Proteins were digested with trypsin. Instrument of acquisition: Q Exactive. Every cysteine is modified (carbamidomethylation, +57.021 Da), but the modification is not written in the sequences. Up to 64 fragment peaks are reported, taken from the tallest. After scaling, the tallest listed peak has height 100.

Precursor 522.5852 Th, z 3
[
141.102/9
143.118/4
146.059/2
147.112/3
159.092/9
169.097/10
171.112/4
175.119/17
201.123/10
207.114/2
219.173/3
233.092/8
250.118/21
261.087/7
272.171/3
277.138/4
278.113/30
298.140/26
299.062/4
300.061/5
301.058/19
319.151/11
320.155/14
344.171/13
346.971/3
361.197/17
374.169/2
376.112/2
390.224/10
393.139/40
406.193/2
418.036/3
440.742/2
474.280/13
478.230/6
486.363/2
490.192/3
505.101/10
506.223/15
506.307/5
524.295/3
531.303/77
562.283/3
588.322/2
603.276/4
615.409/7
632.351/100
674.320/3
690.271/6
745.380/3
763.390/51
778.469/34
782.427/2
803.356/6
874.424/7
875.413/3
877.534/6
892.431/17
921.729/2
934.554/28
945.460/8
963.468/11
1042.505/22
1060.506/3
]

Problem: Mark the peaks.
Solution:
m/z 175.119: y1
m/z 361.197: y2
m/z 474.280: y3
m/z 531.303: y4
m/z 632.351: y5
m/z 763.390: y6
m/z 892.431: y7
m/z 963.468: y8
m/z 278.113: b2
m/z 393.139: b3
m/z 506.223: b4
m/z 603.276: b5
m/z 803.356: b7
m/z 344.171: y2-17
m/z 745.380: y6-18
m/z 874.424: y7-18
m/z 875.413: y7-17
m/z 945.460: y8-18
m/z 1042.505: y9-18
m/z 261.087: b2-17
m/z 376.112: b3-17
m/z 250.118: a2
m/z 478.230: a4
m/z 141.102: internal-PA-28
m/z 143.118: internal-GL-28
m/z 169.097: internal-PA
m/z 171.112: internal-GL
m/z 298.140: internal-PAE
m/z 159.092: Imm-W

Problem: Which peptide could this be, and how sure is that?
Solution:
* NYDIPAEMTGLWR	firm

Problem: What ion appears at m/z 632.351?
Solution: At m/z 632.351 the ion is y5, which denotes the last 5 residues (TGLWR), charge 1+.

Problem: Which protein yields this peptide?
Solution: Chloride intracellular channel protein 5 (CLIC5, Q9NZA1), residues 363 to 375.

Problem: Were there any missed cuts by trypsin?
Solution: There are none.

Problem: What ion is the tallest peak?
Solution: The peak at m/z 632.351 is the ion y5, which here means the last 5 residues (TGLWR), charge 1+.